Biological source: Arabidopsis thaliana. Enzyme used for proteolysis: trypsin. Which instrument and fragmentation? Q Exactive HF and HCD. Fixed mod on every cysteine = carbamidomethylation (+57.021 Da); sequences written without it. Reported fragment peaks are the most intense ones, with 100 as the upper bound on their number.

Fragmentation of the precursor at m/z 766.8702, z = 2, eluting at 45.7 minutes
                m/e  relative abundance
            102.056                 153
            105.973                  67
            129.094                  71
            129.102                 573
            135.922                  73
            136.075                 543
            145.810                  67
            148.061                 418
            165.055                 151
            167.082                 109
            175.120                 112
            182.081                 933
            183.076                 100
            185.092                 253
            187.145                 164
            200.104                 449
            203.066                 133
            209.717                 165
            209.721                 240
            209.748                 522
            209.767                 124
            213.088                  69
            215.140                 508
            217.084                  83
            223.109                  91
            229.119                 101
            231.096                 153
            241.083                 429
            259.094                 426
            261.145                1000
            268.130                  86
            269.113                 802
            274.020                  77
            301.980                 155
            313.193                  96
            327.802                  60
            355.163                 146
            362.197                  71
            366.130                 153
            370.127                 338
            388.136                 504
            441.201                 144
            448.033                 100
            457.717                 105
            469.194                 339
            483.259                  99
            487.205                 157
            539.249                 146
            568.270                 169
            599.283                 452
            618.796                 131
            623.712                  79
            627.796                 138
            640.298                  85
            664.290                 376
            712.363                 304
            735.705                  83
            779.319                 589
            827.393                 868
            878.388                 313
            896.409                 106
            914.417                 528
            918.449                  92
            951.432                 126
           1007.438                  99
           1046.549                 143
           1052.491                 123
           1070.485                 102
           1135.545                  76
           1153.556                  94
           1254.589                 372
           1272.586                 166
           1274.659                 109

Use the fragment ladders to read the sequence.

A precursor at m/z 766.8702 with charge 2+ means a neutral mass of 1531.726 Da.

y series, reading in from the C-terminus, initial value water plus a proton (19.018):
y1 148.061: +129.043 = E
y2 261.145: +113.084 = L/I
y3 362.197: +101.052 = T
y ion 918.449: +556.252 = residues left unassigned
y ion 1046.549: +128.100 = K
y ion 1274.659: +228.110 = a gap that could be D + L/I, or E + V, or M + P
Step from the last y ion to MH+: 258.07 = a gap consistent with E + E

From a start of one proton (1.007), the b ions read from the N-terminal end:
b2 259.094: +258.087 = a gap consistent with E + E
b3 388.136: +129.042 = E
b4 487.205: +99.069 = V
b6 712.363: +225.158 = a gap that could be K + P

Between the cleavages of b 712.363 and y 918.449, by the precursor mass: 97.07 = P
Between the cleavages of b 712.363 and y 362.197, by the precursor mass: 459.18 = residues left unassigned

Combined: [gap 258.087]EVKP[gap 459.18]TLE. These steps give only the mass of each gap. Any L could be I.

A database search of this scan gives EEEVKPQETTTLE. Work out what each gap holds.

258.087: EE, 258.085 by calculation
459.18: QETT, 459.197 by calculation
Total: 1531.725 Da calculated, 1531.726 Da from the precursor.

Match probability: 0.99
Fragment annotation:
a1: 102.056
y1: 148.061
a2: 231.096
b2-H2O: 241.083
b2: 259.094
y2: 261.145
internal-PQE: 355.163
y3: 362.197
b3-H2O: 370.127
b3: 388.136
b4-H2O: 469.194
internal-KPQE: 483.259
b4: 487.205
b11-H2O²⁺: 627.796
b6: 712.363
y8: 918.449
b8-H2O: 951.432
y9: 1046.549
b9-H2O: 1052.491
b9: 1070.485
b10-H2O: 1153.556
b11-H2O: 1254.589
b11: 1272.586
y11: 1274.659